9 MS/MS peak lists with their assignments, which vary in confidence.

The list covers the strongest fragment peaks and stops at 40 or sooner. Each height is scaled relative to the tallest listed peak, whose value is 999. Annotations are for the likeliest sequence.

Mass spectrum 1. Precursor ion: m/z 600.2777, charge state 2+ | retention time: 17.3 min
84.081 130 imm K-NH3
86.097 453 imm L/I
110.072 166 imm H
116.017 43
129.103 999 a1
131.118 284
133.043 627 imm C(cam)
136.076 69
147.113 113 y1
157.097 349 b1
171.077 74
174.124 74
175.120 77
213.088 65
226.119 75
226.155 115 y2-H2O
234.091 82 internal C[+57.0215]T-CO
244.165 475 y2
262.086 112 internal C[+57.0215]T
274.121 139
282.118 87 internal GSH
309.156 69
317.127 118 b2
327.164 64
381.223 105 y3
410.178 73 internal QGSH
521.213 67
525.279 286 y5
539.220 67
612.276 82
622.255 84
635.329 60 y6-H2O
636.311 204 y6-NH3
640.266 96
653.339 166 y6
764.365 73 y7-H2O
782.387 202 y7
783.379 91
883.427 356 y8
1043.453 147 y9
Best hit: [+43.0058]-LC[+57.0215]TEQGSHPK, probability 99%
Elemental formula: C48H78N16O18S
Intensity explained: 78%
Backbone bonds with an ion: 8 of 9
Precursor neutral mass: 1198.541 Da

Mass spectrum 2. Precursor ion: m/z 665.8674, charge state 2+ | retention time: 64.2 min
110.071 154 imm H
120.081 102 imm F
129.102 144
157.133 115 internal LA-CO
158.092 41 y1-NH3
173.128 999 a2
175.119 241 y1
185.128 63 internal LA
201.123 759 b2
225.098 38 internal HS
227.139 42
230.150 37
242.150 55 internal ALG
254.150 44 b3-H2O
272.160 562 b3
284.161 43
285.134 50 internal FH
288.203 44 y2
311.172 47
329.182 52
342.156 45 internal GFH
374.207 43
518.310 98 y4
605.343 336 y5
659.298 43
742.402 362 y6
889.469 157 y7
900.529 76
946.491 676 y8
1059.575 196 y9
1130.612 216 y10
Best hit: SLALGFHSMVIR, probability 99%
Elemental formula: C60H99N17O15S
Intensity explained: 91%
Backbone bonds with an ion: 9 of 11
Precursor neutral mass: 1329.720 Da

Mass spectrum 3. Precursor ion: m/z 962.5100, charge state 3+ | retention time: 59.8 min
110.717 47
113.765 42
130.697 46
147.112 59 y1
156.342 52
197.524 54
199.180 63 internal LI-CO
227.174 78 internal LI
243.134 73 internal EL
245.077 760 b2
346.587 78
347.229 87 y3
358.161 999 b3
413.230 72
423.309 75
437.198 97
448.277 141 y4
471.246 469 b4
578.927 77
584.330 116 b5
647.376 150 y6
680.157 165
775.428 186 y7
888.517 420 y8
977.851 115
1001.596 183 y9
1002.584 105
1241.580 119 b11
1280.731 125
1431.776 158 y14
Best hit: DELILEGNDIELVSNSAALIQQATTVK at M+1, probability 90%
Elemental formula: C124H210N32O46
Intensity explained: 78%
Backbone bonds with an ion: 13 of 26
Precursor neutral mass: 2884.508 Da (M+1 peak)

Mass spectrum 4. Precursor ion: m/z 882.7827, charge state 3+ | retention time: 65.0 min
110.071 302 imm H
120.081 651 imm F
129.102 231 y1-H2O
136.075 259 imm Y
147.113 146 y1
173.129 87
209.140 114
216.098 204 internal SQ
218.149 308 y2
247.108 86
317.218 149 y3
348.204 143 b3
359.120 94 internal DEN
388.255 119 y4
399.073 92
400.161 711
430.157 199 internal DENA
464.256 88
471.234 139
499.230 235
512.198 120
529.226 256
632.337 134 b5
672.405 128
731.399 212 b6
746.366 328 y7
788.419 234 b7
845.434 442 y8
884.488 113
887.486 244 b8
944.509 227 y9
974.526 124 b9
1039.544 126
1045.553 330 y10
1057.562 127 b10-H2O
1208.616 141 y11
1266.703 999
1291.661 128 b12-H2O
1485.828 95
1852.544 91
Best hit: PIHHFVGVSTFSQYTVVDENAVAK at M+1, probability 90%
Elemental formula: C121H181N31O36
Intensity explained: 61%
Backbone bonds with an ion: 15 of 23
Precursor neutral mass: 2645.326 Da (M+1 peak)

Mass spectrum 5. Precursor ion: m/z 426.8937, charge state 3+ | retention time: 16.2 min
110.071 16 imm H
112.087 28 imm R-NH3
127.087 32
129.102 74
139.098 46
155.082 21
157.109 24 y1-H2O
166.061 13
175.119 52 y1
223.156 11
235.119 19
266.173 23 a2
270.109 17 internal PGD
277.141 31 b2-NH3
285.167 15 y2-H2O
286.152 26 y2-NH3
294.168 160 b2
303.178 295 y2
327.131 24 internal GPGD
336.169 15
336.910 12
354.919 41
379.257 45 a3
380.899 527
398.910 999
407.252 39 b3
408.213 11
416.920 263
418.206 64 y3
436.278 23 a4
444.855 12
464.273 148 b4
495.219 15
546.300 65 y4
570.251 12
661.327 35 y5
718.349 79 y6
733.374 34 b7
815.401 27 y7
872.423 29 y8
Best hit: RHIGPGDKDQR, probability 99%
Elemental formula: C52H87N21O17
Intensity explained: 38%
Backbone bonds with an ion: 9 of 10
Precursor neutral mass: 1277.659 Da

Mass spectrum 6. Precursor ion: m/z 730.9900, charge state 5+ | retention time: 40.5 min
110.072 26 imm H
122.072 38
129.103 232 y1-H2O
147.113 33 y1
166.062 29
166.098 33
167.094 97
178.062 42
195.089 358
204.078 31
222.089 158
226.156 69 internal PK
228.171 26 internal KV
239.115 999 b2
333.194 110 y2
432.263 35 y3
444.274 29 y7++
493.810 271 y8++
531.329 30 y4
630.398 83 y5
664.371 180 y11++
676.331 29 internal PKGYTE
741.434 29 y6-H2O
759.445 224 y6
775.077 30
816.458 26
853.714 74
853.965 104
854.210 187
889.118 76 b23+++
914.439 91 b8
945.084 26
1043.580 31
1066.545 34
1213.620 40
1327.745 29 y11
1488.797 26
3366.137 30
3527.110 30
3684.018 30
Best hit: THPKGYTEYKVTAQ[+0.9840]FISKKDPEDVKEVVVWK, probability 65% / THPKGYTEYKVTAQFISKKDPEDVKEVVVWK at M+1, probability 20%
Either deamidation, or the instrument picked a heavier isotope.
Precursor neutral mass: 3649.914 Da

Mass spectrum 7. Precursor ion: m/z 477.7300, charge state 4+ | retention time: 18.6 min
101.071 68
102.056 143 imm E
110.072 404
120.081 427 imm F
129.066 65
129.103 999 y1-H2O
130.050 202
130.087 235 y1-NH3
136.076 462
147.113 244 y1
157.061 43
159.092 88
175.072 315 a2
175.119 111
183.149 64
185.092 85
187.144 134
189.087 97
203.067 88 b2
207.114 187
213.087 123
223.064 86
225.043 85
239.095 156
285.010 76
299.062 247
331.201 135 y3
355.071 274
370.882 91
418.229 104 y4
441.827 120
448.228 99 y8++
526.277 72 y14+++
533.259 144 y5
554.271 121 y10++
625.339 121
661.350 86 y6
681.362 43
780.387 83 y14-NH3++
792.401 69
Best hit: DSEAQ[+0.9840]RLPDSFKDSPSK, probability 95%
Elemental formula: C80H126N22O32
Intensity explained: 48%
Backbone bonds with an ion: 9 of 16
Precursor neutral mass: 1906.891 Da

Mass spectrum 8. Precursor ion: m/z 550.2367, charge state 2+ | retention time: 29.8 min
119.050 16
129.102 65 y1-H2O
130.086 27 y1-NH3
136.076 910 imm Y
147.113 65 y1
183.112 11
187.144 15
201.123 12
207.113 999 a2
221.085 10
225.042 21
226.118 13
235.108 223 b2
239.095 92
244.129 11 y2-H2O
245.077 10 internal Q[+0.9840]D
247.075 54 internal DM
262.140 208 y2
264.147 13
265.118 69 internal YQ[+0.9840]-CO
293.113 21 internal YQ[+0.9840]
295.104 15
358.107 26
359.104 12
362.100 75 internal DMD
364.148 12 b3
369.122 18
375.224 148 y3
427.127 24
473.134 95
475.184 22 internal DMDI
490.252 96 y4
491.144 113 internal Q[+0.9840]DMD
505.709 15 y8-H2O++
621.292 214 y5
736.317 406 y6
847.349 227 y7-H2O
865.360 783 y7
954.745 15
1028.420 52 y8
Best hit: AYQ[+0.9840]DMDIDK, probability 99%
Elemental formula: C46H70N10O19S
Intensity explained: 92%
Backbone bonds with an ion: 8 of 8
Precursor neutral mass: 1098.459 Da

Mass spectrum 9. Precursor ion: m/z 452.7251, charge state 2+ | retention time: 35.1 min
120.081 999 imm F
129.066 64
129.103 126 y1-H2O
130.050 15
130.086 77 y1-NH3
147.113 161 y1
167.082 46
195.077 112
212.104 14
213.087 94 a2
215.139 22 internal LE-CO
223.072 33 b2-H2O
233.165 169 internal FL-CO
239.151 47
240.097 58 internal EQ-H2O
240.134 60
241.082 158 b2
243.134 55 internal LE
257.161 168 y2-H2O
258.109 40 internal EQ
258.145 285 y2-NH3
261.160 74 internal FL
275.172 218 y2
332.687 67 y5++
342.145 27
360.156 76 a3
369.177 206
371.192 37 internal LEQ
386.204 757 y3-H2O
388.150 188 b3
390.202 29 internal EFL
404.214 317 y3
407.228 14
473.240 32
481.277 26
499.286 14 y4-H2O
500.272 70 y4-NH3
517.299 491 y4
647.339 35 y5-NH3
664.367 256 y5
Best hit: [-17.0265]-QEFLEQK, probability 99%
Elemental formula: C41H61N9O14
Intensity explained: 88%
Backbone bonds with an ion: 5 of 6
Precursor neutral mass: 903.436 Da

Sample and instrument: The sample is from Homo sapiens. Peptides were generated by digestion with trypsin. Fragmentation by HCD.